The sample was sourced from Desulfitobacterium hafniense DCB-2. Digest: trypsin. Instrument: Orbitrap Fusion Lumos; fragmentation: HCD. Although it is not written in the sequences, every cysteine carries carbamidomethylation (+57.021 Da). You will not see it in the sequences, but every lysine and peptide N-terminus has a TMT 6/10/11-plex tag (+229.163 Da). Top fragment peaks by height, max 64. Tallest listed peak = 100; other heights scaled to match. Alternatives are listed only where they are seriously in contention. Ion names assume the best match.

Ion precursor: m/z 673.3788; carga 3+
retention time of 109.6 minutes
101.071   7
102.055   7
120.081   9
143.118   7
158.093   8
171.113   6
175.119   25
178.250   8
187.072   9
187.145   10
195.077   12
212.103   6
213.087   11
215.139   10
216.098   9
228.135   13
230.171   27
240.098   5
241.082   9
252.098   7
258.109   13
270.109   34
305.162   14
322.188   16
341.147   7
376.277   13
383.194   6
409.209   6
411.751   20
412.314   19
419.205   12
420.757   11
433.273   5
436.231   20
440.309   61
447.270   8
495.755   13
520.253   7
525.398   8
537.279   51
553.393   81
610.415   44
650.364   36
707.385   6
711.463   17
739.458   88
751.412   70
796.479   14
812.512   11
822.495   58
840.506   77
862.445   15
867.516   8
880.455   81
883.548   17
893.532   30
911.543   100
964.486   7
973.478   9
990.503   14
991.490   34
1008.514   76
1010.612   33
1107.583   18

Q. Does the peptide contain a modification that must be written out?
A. No, none to report.

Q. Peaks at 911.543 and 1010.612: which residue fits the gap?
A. A gap of 99.069 fits valine (V), residue mass 99.068.

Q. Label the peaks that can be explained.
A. 101.07 Q immonium, 102.06 E immonium, 120.08 F immonium, 143.12 int(IG-CO), 158.09 y(1)-NH3, 171.11 int(IG), 175.12 y(1), 187.07 int(GE), 187.15 int(TL-CO), 215.14 int(TL), 216.10 int(TN), 228.14 int(VQ), 230.17 tag ion, 240.10 int(QE-H2O), 258.11 int(QE), 305.16 y(2)-NH3, 322.19 y(2), 412.31 a(2), 419.21 y(3)-NH3, 436.23 y(3), 440.31 b(2), 495.76 y(8)-H2O++, 520.25 y(4)-NH3, 525.40 a(3), 537.28 y(4), 553.39 b(3), 610.42 b(4), 650.36 y(5), 711.46 a(5), 739.46 b(5), 751.41 y(6), 812.51 a(6), 822.50 b(6)-H2O, 840.51 b(6), 862.45 y(7)-H2O, 880.46 y(7), 883.55 a(7), 893.53 b(7)-H2O, 911.54 b(7), 990.50 y(8)-H2O, 991.49 y(8)-NH3, 1008.51 y(8), 1010.61 b(8), 1107.58 y(9)

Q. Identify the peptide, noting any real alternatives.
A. PIIGETAVQETLTNFR
Certainty: firm

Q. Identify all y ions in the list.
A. y1, y2, y3, y4, y5, y6, y7, y8 and y9.

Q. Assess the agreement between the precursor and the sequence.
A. m/z calculated: 673.3755. Resulting error: +4.9 ppm.

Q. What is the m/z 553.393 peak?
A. m/z 553.393 represents b(3), namely the first 3 residues (PII), charge 1+.

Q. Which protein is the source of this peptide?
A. Beta-lactamase domain protein (Dhaf_0271, B8G0S0), residues 253 to 268.